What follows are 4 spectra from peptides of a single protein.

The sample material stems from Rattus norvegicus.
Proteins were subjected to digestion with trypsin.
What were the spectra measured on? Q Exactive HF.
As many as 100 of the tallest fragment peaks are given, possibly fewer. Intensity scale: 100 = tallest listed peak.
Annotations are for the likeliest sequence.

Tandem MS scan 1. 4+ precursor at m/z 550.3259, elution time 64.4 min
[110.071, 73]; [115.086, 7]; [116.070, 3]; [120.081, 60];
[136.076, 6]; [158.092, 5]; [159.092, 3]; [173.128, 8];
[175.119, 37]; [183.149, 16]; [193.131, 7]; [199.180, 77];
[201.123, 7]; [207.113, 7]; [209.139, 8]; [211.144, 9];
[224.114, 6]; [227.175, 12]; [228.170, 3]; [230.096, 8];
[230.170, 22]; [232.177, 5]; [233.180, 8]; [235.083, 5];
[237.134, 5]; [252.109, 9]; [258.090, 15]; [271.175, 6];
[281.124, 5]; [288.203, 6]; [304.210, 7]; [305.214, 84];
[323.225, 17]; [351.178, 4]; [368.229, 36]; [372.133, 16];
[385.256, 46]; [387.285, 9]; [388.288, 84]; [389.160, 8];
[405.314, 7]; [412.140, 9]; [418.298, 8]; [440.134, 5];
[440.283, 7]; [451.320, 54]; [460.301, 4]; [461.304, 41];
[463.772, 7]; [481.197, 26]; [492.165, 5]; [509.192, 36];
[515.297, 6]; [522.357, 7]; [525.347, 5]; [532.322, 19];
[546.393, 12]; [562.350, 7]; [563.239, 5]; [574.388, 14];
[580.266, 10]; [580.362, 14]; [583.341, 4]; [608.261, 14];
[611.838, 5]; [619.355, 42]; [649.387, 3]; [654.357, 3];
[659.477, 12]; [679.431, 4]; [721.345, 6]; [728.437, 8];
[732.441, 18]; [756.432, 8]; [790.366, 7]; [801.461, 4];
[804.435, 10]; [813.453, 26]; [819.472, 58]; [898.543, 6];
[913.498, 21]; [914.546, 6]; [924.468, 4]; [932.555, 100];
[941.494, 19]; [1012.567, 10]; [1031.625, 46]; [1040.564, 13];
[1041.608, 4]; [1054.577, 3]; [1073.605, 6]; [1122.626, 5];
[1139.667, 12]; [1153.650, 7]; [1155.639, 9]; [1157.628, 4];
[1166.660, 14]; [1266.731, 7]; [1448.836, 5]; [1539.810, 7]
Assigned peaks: y1 +R (175.12), y2 +I (288.20), y3 +P (385.26), y3++ (193.13), y4 +F (532.32), y5 +S (619.36), y6 +L (732.44), y7 +S (819.47), y8 +L (932.56), y9 +V (1031.63), y13 (1539.81), b2 +II (227.18), b3 +K[TMTpro] (659.48), b8 (1266.73), y1-NH3 (158.09), y2-NH3 (271.18), y3-NH3 (368.23), y4-NH3 (515.30), y7-H2O (801.46), y8-H2O (914.55), b5-H2O (898.54), b10-H2O (1448.84), a2 (199.18), int(LS-CO) (173.13), int(PI-CO) (183.15), int(LS) (201.12), int(HV-CO) (209.14), int(PI) (211.14), int(NH-CO) (224.11), int(PC[Carbamidomethyl]-CO) (230.10), int(HV) (237.13), int(NH) (252.11), int(PC[Carbamidomethyl]) (258.09), int(NHV) (351.18), int(PC[Carbamidomethyl]N) (372.13), int(C[Carbamidomethyl]NH) (412.14), int(PC[Carbamidomethyl]NH) (509.19), int(IK[TMTpro]) (546.39), int(PC[Carbamidomethyl]NHV) (608.26), int(PC[Carbamidomethyl]NHVL) (721.35), int(K[TMTpro]PC[Carbamidomethyl]N) (804.44), imm(H) (110.07), imm(F) (120.08), intact tag (305.21)
Possible sequences:
* IIK[TMTpro]PC[Carbamidomethyl]NHVLSLSFPIR (almost certain, 99%)

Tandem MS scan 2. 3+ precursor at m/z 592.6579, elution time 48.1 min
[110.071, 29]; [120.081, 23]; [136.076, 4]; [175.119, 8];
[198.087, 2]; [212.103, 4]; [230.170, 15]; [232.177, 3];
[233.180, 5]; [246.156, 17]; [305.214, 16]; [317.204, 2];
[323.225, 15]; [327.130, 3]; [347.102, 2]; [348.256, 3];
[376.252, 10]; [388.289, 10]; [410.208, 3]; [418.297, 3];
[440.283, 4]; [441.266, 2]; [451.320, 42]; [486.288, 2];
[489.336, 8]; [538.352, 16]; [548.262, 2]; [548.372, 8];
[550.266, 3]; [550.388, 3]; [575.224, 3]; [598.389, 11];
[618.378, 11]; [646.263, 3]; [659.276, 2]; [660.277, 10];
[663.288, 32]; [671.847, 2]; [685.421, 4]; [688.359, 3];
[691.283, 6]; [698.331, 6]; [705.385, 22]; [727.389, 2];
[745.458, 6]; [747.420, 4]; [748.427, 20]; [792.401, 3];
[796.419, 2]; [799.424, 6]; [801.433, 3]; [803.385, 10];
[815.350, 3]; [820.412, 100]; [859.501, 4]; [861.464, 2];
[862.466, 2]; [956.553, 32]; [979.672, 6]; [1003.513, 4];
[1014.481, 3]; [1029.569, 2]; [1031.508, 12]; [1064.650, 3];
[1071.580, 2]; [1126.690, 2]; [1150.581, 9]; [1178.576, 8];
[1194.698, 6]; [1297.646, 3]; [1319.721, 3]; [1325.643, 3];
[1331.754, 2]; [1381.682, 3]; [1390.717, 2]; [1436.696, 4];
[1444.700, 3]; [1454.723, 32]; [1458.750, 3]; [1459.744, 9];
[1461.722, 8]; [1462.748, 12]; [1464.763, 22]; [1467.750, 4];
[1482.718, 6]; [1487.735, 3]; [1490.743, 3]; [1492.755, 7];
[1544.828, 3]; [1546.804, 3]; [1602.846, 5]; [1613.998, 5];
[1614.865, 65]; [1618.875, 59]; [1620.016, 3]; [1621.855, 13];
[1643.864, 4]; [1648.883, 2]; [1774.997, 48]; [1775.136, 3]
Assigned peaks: y1 +K[TMTpro] (451.32), y2 +F (598.39), y3 +F (745.46), y4 +N (859.50), y5 +P (956.55), y6 +D (1071.58), b3 +[TMTpro]-RED (705.39), b4 +D (820.41), b6 +PN (1031.51), b7 +F (1178.58), b8 +F (1325.64), y8-H2O (1297.65), b3-NH3 (688.36), b4-NH3 (803.39), b6-NH3 (1014.48), a6 (1003.51), a7 (1150.58), int(DPN) (327.13), imm(F) (120.08), intact tag (305.21)
Possible sequences:
* [TMTpro]-REDDPNFFK[TMTpro] (almost certain, 99%)

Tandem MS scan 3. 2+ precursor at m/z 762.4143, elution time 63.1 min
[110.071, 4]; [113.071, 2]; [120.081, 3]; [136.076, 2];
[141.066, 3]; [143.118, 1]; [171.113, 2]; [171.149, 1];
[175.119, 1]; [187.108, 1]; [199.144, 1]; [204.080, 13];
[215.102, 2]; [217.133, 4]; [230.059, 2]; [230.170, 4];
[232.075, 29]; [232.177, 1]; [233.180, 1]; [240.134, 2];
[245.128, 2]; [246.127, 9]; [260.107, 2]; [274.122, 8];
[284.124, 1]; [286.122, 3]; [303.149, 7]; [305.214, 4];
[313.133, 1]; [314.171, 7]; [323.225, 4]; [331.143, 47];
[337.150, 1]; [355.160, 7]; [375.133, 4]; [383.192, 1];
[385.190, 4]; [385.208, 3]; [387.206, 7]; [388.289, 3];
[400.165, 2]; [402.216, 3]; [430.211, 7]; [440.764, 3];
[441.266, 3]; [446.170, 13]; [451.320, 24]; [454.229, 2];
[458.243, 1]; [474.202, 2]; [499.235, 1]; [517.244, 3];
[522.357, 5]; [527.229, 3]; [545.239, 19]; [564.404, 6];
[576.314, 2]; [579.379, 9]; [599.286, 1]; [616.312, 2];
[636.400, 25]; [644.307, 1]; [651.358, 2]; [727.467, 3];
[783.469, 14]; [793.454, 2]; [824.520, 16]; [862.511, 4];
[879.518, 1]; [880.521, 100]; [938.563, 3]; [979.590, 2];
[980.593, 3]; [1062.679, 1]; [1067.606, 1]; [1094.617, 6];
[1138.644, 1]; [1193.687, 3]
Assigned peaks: y1 +K[TMTpro] (451.32), y2 +A (522.36), y3 +G (579.38), y4 +G (636.40), y5 +F (783.47), y6 +P (880.52), y6++ (440.76), y7 +V (979.59), y8 +D (1094.62), y9 +V (1193.69), b2 +C[Carbamidomethyl]A (232.08), b3 +V (331.14), b4 +V (430.21), b5 +D (545.24), b6 +V (644.31), b3-H2O (313.13), b5-H2O (527.23), a2 (204.08), a3 (303.15), a4 (402.22), a5 (517.24), a6 (616.31), int(AV-CO) (143.12), int(AV) (171.11), int(VV-CO) (171.15), int(VD-CO) (187.11), int(VV) (199.14), int(VD) (215.10), int(PF-CO) (217.13), int(PF) (245.13), int(VVD) (314.17), int(AVVD) (385.21), imm(F) (120.08), intact tag (305.21)
Possible sequences:
* C[Carbamidomethyl]AVVDVPFGGAK[TMTpro] (almost certain, 99%)

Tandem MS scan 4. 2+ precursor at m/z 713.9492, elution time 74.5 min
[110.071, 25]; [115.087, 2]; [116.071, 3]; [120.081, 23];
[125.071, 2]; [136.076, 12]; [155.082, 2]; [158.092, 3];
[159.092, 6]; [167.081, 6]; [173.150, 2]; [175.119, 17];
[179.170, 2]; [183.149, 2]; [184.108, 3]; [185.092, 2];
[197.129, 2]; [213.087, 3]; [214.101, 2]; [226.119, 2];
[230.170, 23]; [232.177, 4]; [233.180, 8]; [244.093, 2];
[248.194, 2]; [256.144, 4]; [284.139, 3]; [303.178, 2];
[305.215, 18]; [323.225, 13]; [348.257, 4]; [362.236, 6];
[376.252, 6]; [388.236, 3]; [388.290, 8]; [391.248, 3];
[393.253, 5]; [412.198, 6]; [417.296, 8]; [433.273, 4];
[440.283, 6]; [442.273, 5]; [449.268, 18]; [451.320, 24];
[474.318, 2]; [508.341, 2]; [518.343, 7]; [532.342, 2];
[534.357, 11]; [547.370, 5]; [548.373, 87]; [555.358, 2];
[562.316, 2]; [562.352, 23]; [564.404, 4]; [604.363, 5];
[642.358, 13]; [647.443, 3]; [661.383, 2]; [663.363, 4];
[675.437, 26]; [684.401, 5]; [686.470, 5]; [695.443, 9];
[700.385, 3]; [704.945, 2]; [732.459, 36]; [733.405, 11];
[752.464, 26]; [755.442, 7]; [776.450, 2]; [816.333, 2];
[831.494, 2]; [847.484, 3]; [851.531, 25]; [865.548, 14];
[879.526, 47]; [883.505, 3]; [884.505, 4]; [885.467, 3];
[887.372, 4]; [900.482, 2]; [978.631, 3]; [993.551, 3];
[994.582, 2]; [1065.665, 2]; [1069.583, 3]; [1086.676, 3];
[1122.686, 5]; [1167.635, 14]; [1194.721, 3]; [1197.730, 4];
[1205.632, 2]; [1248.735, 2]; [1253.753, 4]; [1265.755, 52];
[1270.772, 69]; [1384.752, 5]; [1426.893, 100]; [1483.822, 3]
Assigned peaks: y1 +K[TMTpro] (451.32), y2 +P (548.37), y3 +F (695.44), y4 +G (752.46), y5 +L (865.55), y5++ (433.27), y6 +I (978.63), y7 +S (1065.67), b1 +[TMTpro]-G (362.24), b2 +S (449.27), b3 +I (562.35), b4 +L (675.44), b5 +G (732.46), b6 +F (879.53), a3 (534.36), a4 (647.44), a6 (851.53), p-H2O++ (704.95), p (1426.89), imm(F) (120.08), intact tag (305.22)
Possible sequences:
* [TMTpro]-GSILGFPK[TMTpro] (almost certain, 99%)

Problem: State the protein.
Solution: Glutamate dehydrogenase 1, mitochondrial (Glud1, P10860).

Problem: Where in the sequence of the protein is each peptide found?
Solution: REDDPNFFK (60-68), IIKPCNHVLSLSFPIR (108-123), CAVVDVPFGGAK (172-183), GSILGFPK (356-363).

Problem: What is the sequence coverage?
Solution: The covered part amounts to 45 of 558 residues (8%).